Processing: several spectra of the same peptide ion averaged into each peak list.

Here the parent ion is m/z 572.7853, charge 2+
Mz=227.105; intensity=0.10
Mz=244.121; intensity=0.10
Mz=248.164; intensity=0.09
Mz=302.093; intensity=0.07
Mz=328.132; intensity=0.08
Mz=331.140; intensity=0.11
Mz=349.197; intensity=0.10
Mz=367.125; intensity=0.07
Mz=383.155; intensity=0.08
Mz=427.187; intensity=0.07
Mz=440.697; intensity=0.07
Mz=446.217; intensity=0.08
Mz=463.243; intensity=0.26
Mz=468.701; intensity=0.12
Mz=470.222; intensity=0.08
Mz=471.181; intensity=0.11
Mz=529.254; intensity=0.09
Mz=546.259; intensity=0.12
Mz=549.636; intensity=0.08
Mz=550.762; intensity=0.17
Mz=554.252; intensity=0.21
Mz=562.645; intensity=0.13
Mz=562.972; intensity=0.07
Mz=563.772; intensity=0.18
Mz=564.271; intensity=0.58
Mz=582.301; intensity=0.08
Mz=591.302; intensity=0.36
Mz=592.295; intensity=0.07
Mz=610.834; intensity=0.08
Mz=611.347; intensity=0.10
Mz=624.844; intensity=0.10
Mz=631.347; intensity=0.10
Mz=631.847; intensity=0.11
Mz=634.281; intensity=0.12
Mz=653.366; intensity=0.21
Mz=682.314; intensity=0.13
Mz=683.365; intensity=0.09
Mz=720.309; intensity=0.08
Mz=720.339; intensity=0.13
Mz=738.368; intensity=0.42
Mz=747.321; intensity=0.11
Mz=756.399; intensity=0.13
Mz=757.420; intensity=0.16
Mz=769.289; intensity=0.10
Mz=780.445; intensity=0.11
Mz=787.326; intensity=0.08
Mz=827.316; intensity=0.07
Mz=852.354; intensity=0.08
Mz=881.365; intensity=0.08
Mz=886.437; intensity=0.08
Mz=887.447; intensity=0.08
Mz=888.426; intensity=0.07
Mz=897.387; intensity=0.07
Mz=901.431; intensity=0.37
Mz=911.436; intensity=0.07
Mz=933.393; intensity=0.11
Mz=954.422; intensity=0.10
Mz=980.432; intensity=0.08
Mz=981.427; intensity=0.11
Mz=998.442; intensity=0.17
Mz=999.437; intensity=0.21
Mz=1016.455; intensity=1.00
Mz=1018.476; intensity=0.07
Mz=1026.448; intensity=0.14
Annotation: y3 +TTK = 349.197, y4 +N = 463.243, y5 +Q = 591.302, y6 +F = 738.368, y7 +Y = 901.431, y8 +D = 1016.455, b2 +KD = 244.121, b4 +YF = 554.252, b5 +Q = 682.314, b7 +NT = 897.387, b8 +T = 998.442, y4-NH3 = 446.217, y8-NH3 = 999.437, b2-NH3 = 227.105, b7-NH3(2+) = 440.697, b8-H2O = 980.432, b8-NH3 = 981.427, p-H2O(2+) = 563.772, p-NH3(2+) = 564.271, y5 iso1 = 592.295
Proposed sequence: KDYFQNTTK 0.99
PTMs: none
Formula: C51H77N13O17
Explained intensity: 52%
Bond coverage: 8 of 8
Order not shown by the fragments: none

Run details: The sample derives from Zea mays. Peptide fragmentation: CID.